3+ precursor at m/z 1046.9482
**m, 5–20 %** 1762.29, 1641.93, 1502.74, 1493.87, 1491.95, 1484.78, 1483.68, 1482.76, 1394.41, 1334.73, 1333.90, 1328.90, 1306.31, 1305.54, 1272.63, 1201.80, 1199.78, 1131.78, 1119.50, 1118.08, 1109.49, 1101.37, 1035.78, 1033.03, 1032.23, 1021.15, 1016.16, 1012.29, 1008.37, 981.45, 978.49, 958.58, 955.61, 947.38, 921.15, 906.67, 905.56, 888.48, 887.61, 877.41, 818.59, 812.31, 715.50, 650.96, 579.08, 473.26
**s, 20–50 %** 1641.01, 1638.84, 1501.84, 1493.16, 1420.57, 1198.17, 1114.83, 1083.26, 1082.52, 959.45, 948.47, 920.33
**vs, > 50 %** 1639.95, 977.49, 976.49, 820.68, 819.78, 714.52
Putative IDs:
* (+229.16)-APSFSVSAPQVSIPDVNVNLK(+229.16)GPK(+229.16)	0.90
Modifications: a TMT 6/10/11-plex tag on the N-terminus, a TMT 6/10/11-plex tag on K21 and a TMT 6/10/11-plex tag on K24; Monoisotopic mass: 3137.8057 Da; Explained intensity: 24%; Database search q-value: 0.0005; Protein: AHNAK nucleoprotein (Ahnak, E9Q616); Residues: 4964-4987; Organism: Mus musculus; Precursor neutral mass: 3137.823 Da; Order not shown by the fragments: A1-V6, P9-V11, S12-I13, P14-V16, N17-V18, N19-L20, P23-K24
Identified fragments: y2+ (473.26) | b6+ (818.59) | y4+ (887.61) | y4+ isotope (888.48) | b7+ (905.56) | b16++ (906.67) | y13++ (920.33) | b8-H2O+ (958.58) | b8+ (976.49) | y16++ (1082.52) | y6+ (1114.83) | b10+ or y19-H2O++ (1201.80) | b21++ (1305.54) | b22++ (1333.90) | b13-H2O+ (1482.76) | y11+ (1638.84)

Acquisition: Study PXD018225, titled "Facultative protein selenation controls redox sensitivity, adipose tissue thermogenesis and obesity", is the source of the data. Sampled organism(s): Mus musculus. The peptides come from proteins digested with trypsin. The fragmentation method was CID, and the measurements were made on LTQ Orbitrap Velos. Fragment m/z values are accurate only to about 0.5.